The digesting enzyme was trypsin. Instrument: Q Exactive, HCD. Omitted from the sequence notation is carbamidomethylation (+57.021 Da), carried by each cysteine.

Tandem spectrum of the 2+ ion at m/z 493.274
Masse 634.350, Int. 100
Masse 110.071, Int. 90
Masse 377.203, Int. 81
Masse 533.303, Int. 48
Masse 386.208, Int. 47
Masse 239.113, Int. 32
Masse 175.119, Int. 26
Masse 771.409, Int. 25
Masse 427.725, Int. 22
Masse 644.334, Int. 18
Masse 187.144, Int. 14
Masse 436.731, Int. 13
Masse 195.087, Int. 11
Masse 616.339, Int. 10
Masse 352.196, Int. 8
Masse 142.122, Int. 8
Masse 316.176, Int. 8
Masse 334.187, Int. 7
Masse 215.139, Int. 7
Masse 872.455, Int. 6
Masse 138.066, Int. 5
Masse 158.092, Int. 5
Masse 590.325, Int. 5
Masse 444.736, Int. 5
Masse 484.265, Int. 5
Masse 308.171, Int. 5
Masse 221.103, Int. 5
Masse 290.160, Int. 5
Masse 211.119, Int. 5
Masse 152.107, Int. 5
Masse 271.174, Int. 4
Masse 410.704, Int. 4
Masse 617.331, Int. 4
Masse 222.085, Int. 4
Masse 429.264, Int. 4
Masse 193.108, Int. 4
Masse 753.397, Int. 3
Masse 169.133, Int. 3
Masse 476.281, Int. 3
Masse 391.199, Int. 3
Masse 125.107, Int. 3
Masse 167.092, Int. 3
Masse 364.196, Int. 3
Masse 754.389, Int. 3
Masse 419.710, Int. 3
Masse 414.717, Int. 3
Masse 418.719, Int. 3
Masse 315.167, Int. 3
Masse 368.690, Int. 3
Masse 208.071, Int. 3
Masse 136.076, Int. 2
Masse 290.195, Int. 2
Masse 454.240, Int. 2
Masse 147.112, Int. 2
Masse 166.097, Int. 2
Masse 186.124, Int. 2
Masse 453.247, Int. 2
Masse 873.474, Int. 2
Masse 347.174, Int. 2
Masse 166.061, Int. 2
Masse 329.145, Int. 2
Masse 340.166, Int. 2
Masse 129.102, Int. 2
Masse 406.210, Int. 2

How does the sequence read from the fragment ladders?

Precursor m/z 493.274 at 2+ works out to 984.533 Da neutral mass.

Take water plus a proton (19.018) as the start and read the y series from the C-terminus:
y1 175.119: +156.101 = R
y(n) 476.281: +301.162 = a gap that this step does not resolve
y(n) 533.303: +57.022 = G
y(n) 634.350: +101.047 = T
y(n) 771.409: +137.059 = H
y(n) 872.455: +101.046 = T
MH+ minus the last y ion: 113.09 = L/I

b ladder from the N-terminus, baseline proton = 1.007:
b2 215.139: +214.132 = maybe L/I + T; order not shown
b3 352.196: +137.057 = H
b4 453.247: +101.051 = T

Combined: LTHTG[gap 301.162]R. These steps give only the mass of each gap. Read L as L or I.

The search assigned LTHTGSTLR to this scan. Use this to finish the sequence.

STL accounts for the 301.162 gap (calc. 301.164).
Calculated mass 984.535 Da; observed 984.533 Da.

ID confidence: confident, 99%
Fragment matches:
- 110.071: immonium H
- 158.092: y1-NH3
- 175.119: y1
- 187.144: a2
- 211.119: internal TH-CO
- 215.139: b2
- 221.103: internal TH-H2O
- 239.113: internal TH
- 271.174: y2-NH3
- 334.187: b3-H2O
- 352.196: b3
- 377.203: y7-H2O++
- 386.208: y7++
- 427.725: y8-H2O++
- 436.731: y8++
- 453.247: b4
- 476.281: y4
- 484.265: precursor-H2O++
- 533.303: y5
- 616.339: y6-H2O
- 634.350: y6
- 753.397: y7-H2O
- 754.389: y7-NH3
- 771.409: y7
- 872.455: y8